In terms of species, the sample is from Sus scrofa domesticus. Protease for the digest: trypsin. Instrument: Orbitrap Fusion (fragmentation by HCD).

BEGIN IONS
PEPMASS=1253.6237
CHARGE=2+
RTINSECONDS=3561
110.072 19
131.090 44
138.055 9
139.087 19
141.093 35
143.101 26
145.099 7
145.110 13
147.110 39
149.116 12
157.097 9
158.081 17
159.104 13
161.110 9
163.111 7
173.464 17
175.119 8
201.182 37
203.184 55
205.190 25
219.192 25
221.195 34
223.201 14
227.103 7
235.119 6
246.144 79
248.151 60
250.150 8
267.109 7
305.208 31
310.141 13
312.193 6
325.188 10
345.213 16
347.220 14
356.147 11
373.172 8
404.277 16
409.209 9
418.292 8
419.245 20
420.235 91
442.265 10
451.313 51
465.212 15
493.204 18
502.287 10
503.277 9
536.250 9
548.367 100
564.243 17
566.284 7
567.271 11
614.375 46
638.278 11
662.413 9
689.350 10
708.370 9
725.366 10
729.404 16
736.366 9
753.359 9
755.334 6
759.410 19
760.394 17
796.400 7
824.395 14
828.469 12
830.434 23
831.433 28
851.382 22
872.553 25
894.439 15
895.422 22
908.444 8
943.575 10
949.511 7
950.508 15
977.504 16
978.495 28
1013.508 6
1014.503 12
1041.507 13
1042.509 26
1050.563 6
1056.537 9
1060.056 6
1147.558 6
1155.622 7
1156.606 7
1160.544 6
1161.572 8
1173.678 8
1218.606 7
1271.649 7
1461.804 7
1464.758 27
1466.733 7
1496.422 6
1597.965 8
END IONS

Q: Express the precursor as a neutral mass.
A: The value is 2505.233 Da, the product of (m/z − 1.00728) and 2.

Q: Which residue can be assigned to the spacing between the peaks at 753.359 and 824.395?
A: The spacing of 71.036 matches alanine (A), whose residue mass is 71.037.

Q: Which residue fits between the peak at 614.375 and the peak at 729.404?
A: Spacing 115.029 -> aspartate (D), residue mass 115.027.

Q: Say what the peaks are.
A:
ion	m/z
y1 +K(+304.21)	451.313
y2 +Y	614.375
y3 +D	729.404
y4 +V	828.469
y7 +GGN	1056.537
y8 +V	1155.622
y11 +PPD	1464.758
b1 +(+304.21)-N(+0.98)	420.235
b2 +M(+15.99)	567.271
b3 +W	753.359
b4 +A	824.395
b5 +A	895.422
b6 +F	1042.509
b2-CH4SO	503.277
b3-CH4SO	689.350
b6-CH4SO	978.495
b8-H2O	1218.606
a3	725.366

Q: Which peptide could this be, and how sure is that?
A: (+304.21)-N(+0.98)M(+15.99)WAAFPPDVGGNVDYK(+304.21), 0.98

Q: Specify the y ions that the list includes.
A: y1, y2, y3, y4, y7, y8 and y11.

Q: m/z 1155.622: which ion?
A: m/z 1155.622 is y8: the last 8 residues (VGGNVDYK), charge 1+.

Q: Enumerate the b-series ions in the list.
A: b1, b2, b3, b4, b5 and b6.